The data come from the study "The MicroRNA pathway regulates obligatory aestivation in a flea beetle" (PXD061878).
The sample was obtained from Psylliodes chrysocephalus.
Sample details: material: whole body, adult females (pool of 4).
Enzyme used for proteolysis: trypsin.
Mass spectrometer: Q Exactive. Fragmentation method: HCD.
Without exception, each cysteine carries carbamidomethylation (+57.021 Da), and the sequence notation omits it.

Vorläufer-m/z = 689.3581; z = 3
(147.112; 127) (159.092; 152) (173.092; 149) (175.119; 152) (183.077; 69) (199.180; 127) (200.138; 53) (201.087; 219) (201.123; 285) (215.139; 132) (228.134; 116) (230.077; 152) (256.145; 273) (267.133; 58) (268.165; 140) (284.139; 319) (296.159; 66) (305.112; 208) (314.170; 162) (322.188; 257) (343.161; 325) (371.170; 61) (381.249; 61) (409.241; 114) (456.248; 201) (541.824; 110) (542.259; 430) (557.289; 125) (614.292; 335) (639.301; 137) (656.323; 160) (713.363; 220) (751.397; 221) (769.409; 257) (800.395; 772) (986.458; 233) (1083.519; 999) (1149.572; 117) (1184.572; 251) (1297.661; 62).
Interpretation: EAIIDNILTPWSVYEFR
ID confidence: firm, 99%
Formula: C97H144N22O28
Precursor error: +0.2 ppm
Backbone bonds with an ion: 12 of 16
Organism: Psylliodes chrysocephalus
Residues whose order the peaks leave open: E1-A2, I4-N6, Y14-E15
Fragment matches:
(147.112; 127)[none] (159.092; 152)[immonium W] (173.092; 149)[a2] (175.119; 152)[y1] (183.077; 69)[b2-H2O] (199.180; 127)[none] (200.138; 53)[internal NI-CO] (201.087; 219)[b2] (201.123; 285)[none] (215.139; 132)[internal LT] (228.134; 116)[internal NI] (230.077; 152)[internal DN] (256.145; 273)[internal PW-CO] (267.133; 58)[none] (268.165; 140)[none] (284.139; 319)[internal PW] (296.159; 66)[b3-H2O] (305.112; 208)[none] (314.170; 162)[b3] (322.188; 257)[y2] (343.161; 325)[internal IDN] (371.170; 61)[internal PWS] (381.249; 61)[none] (409.241; 114)[b4-H2O] (456.248; 201)[internal IIDN] (541.824; 110)[none] (542.259; 430)[y8^2] (557.289; 125)[none] (614.292; 335)[y4] (639.301; 137)[b6-NH3] (656.323; 160)[b6] (713.363; 220)[y5] (751.397; 221)[b7-H2O] (769.409; 257)[b7] (800.395; 772)[y6] (986.458; 233)[y7] (1083.519; 999)[y8] (1149.572; 117)[none] (1184.572; 251)[y9] (1297.661; 62)[y10].